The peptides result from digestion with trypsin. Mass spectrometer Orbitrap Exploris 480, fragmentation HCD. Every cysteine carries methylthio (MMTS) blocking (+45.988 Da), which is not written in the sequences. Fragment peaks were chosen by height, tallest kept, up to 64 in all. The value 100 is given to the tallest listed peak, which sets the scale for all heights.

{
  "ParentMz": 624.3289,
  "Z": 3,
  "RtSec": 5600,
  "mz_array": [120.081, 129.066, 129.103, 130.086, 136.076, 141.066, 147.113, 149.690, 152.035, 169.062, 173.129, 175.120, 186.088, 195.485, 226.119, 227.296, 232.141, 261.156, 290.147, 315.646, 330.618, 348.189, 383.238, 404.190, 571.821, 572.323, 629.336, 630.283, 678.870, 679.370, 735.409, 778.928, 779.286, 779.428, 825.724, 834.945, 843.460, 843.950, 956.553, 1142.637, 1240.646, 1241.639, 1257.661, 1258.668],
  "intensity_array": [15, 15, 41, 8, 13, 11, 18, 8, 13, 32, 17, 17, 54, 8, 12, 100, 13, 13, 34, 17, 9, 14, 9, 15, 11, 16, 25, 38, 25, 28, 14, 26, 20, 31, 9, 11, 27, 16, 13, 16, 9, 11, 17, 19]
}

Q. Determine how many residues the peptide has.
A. It contains 16 residues.

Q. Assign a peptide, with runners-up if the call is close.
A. GQESLVDWLRPELSNK (firm, 99%)

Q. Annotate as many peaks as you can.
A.
147.113	y1+
261.156	y2+
348.189	y3+
956.553	y8+
1142.637	y9+
571.821	y9++
1257.661	y10+
629.336	y10++
678.870	y11++
735.409	y12++
778.928	y13++
186.088	b2+
129.103	y1-H2O+
130.086	y1-NH3+
1240.646	y10-NH3+
169.062	b2-NH3+
679.370	y11++ 13C
779.428	y13++ 13C
1241.639	y10-NH3+ 13C
1258.668	y10+ 13C

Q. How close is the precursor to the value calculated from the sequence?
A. Since the calculated m/z is 624.3268, the error works out to +3.4 ppm.